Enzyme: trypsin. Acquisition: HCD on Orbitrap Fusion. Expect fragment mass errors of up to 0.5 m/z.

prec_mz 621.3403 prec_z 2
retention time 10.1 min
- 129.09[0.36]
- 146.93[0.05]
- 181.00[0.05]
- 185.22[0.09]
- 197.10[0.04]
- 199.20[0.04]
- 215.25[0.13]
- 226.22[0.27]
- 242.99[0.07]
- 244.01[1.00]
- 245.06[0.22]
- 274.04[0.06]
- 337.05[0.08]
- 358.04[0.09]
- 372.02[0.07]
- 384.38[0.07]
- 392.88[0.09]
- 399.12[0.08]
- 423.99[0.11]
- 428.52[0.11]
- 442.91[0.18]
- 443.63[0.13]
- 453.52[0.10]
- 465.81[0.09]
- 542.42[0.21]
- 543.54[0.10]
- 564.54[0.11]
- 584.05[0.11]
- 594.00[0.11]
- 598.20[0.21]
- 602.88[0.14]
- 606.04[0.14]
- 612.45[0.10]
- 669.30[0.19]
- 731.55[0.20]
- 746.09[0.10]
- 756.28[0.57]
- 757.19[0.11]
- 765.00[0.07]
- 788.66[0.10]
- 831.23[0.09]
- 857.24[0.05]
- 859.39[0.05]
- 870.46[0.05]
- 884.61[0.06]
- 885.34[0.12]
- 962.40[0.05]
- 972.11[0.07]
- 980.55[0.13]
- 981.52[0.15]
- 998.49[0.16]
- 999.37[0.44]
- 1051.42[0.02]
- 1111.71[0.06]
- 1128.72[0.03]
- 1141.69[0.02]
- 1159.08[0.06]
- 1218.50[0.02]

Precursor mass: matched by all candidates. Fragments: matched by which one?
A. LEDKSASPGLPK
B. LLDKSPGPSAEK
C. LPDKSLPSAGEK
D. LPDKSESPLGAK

Option A.

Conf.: firm
Assigned peaks: 129.09 = y1-H2O, 146.93 = y1, 242.99 = b2, 244.01 = y2, 358.04 = b3, 442.91 = y9++, 598.20 = y6, 612.45 = p-H2O++, 669.30 = y7, 756.28 = y8, 757.19 = y8 iso1, 857.24 = a9, 885.34 = b9, 981.52 = y10-H2O or b10-NH3, 998.49 = b10, 999.37 = y10